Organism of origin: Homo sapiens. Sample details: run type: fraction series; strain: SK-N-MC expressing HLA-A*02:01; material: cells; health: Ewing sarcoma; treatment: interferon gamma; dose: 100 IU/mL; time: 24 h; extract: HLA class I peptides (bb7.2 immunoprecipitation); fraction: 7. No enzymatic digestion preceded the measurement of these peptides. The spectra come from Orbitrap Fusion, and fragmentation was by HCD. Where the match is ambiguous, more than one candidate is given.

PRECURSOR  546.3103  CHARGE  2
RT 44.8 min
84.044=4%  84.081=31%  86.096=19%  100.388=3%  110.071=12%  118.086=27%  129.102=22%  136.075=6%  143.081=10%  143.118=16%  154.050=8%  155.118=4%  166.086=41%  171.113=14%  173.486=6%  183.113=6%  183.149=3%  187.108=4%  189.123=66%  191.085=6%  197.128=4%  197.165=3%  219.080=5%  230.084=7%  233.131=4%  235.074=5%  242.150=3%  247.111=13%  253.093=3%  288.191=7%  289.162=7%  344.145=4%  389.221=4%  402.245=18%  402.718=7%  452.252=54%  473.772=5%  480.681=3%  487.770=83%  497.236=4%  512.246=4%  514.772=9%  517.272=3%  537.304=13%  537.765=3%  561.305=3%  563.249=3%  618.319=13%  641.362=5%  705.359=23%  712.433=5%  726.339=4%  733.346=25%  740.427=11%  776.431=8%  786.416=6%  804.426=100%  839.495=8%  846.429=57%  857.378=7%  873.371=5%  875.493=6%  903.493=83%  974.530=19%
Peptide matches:
1. KIM(+15.99)ATSGVVAV (confidence 0.99)
Monoisotopic mass: 1090.6056 Da
Error: +0.4 ppm
Share of listed intensity explained: 62%
Cleavages seen: 6 of 10
Species: Homo sapiens
Residues the ladder does not order: K1-M3, A4-T5, S6-G7
Labelled peaks:
Imm-K-NH3 84.081
Imm-L/I 86.096
y1 118.086
y2-H2O 171.113
y2 189.123
int M(+15.99)A-CO 191.085
int M(+15.99)A 219.080
y3 288.191
b3 389.221
b8 2+ 402.718
b9 2+ 452.252
b10 2+ 487.770
p-H2O 2+ 537.304
b5 561.305
b7-CH4SO 641.362
b7 705.359
b8-CH4SO 740.427
a8 776.431
b8-H2O 786.416
b8 804.426
b9-CH4SO 839.495
b9 903.493
b10 974.530